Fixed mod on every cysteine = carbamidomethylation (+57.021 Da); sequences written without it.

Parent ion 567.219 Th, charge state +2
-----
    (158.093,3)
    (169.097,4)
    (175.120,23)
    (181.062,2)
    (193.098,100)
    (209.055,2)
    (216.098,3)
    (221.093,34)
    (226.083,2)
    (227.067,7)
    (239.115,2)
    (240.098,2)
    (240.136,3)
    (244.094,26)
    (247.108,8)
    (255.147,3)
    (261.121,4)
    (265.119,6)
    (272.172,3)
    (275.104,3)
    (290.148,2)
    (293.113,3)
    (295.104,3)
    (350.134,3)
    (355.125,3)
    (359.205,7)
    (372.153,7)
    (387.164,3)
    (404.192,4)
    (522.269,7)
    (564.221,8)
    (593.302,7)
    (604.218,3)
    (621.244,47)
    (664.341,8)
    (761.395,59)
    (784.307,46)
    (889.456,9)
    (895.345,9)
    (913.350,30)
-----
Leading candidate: GYEYGCNDR - 99%
Modified residues: only the fixed ones; Explained intensity: 65%; Bond coverage: 7 of 8; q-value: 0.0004; Measured neutral mass: 1132.423 Da; Residues the ladder does not order: G1-Y2
Marked peaks:
* 158.093 = y1-NH3
* 175.120 = y1
* 193.098 = a2
* 221.093 = b2
* 265.119 = int. YE-CO
* 275.104 = int. YE-H2O
* 290.148 = y2
* 293.113 = int. YE
* 350.134 = b3
* 387.164 = y3-NH3
* 404.192 = y3
* 564.221 = y4
* 604.218 = y5-NH3
* 621.244 = y5
* 784.307 = y6
* 895.345 = y7-H2O
* 913.350 = y7

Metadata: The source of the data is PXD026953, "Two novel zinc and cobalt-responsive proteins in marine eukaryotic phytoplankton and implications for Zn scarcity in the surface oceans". Proteins were cut into peptides with trypsin. These spectra were measured on Q Exactive.